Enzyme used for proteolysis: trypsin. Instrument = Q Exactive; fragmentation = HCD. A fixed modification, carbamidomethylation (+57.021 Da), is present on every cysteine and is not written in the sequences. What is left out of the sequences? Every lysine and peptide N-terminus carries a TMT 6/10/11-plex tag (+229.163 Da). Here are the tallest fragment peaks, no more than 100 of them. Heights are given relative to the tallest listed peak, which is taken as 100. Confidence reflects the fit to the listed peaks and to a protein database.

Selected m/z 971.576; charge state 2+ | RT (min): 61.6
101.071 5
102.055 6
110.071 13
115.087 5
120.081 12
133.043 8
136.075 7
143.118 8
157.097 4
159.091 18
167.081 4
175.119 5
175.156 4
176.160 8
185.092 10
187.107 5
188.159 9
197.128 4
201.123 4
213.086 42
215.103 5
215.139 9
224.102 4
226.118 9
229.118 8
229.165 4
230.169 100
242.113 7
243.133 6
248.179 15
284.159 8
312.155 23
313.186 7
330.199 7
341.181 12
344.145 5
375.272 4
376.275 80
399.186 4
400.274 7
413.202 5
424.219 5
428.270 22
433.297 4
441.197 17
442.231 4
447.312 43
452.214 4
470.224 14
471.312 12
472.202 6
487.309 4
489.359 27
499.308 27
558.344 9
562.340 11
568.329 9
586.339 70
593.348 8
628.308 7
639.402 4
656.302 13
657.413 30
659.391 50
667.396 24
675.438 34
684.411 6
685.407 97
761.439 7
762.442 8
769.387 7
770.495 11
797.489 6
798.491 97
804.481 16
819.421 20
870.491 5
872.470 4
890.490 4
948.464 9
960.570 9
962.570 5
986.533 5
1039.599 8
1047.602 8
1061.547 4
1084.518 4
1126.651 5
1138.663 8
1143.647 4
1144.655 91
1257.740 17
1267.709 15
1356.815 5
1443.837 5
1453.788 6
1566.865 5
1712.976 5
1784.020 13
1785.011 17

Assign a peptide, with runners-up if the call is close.
PTASVIPSGVEWIK (prob. 99%)

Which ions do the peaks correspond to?
- 230.169: cleaved tag
- 798.491: b_6
- 685.407: b_5
- 1144.655: y_8
- 376.275: y_1
- 586.339: b_4
- 675.438: y_3
- 657.413: a_5
- 489.359: y_2
- 499.308: b_3
- 667.396: b_5-H2O
- 428.270: b_2
- 159.091: immonium W
- 1257.740: y_9
- 804.481: y_4
- 1267.709: b_11
- 470.224: PSGVE internal
- 656.302: PSGVEW internal
- 341.181: PSGV internal
- 471.312: a_3
- 770.495: a_6
- 185.092: PS internal
- 960.570: y_6
- 558.344: a_4
- 568.329: b_4-H2O
- 1047.602: y_7
- 1138.663: b_10
- 229.118: VE internal
- 1039.599: b_9
- 400.274: a_2
- 242.113: PSG internal
- 102.055: immonium E
- 1453.788: b_12
- 1443.837: y_11
- 962.570: precursor-H2O^2+
- 1566.865: b_13
- 1356.815: y_10
- 187.107: SV internal
- 1126.651: y_8-H2O
- 167.081: PS-H2O internal
- 224.102: PSG-H2O internal
- 201.123: VE-CO internal
- 157.097: GV internal